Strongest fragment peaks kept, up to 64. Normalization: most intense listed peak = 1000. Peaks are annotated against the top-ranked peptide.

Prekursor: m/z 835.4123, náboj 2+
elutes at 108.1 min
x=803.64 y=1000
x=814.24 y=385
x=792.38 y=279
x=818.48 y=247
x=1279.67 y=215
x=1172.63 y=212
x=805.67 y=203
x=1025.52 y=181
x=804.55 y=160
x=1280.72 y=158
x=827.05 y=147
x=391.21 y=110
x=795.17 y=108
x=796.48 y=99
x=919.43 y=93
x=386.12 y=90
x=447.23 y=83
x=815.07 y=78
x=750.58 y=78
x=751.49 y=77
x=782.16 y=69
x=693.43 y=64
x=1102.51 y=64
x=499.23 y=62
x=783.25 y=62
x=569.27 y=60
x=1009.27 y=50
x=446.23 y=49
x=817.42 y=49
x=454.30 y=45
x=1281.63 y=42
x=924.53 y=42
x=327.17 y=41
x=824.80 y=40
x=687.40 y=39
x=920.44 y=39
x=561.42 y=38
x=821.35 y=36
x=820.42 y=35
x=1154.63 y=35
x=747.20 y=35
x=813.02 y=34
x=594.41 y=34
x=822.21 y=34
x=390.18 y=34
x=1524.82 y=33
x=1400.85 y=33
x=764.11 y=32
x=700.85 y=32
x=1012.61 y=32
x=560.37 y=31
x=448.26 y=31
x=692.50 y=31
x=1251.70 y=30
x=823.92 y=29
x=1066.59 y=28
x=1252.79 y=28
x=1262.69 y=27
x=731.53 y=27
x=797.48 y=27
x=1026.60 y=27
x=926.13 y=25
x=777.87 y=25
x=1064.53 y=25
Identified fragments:
391.21  y3
561.42  y9++
919.43  b7
1066.59  b8
1279.67  b10
687.40  b5-H2O
1262.69  b10-NH3
1251.70  a10
920.44  b7 isotope
1280.72  b10 isotope
Candidate sequences:
- [+43.0058]-VVFC[+57.0215]RVDFNVPM[+15.9949]K 40%
Neutral mass: 1668.810 Da

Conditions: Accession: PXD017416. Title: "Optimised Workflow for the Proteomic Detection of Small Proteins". Taxon: Bacillus subtilis subsp. subtilis str. 168. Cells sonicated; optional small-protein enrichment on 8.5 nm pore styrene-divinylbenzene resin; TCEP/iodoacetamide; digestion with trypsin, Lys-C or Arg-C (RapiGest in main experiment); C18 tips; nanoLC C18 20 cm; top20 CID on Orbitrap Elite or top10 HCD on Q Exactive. Sample conditions: strain: 168 trp+; material: cells; extract: Lys-C digest; method: LTQ Orbitrap Elite, CID. Proteins were cut into peptides with trypsin. Frag. method: CID. Expect fragment mass errors of up to 0.5 m/z.